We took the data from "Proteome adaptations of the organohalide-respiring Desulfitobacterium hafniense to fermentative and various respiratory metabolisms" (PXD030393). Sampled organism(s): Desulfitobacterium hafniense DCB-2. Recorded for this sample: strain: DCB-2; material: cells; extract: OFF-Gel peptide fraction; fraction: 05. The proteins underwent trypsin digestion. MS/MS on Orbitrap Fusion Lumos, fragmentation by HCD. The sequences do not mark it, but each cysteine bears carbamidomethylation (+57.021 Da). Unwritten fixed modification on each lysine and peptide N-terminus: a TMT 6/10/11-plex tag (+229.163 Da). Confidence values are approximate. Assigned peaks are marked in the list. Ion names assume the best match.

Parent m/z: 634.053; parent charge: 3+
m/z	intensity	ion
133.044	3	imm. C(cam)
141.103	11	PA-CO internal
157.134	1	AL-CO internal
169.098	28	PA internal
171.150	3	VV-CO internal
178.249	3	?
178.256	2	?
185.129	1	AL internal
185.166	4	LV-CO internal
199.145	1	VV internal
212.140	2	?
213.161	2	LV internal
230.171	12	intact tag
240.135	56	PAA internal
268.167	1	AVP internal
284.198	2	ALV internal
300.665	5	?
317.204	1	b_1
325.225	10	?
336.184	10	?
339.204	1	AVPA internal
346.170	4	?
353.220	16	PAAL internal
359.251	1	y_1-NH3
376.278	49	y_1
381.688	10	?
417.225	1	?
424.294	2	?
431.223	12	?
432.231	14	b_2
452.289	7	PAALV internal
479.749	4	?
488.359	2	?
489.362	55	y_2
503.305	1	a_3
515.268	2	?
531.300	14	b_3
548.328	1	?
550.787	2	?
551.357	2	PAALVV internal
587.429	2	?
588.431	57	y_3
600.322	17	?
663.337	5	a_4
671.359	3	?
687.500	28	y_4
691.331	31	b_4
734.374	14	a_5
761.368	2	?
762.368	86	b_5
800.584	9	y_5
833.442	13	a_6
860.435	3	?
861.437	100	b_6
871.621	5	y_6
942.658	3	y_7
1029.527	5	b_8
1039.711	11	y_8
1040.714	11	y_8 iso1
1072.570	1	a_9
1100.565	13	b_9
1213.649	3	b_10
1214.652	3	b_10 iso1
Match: SDVCAVPAALVVLK - 99%
Modifications: only the fixed ones; Calculated mass: 1899.1269 Da; Share of listed intensity explained: 87%; Backbone bonds with an ion: 13 of 13; From protein: Chorismate synthase (aroC, B8FQ92); Residues: 332-345; Protein's organism: Desulfitobacterium hafniense; Neutral mass: 1899.137 Da; Residues whose order the peaks leave open: none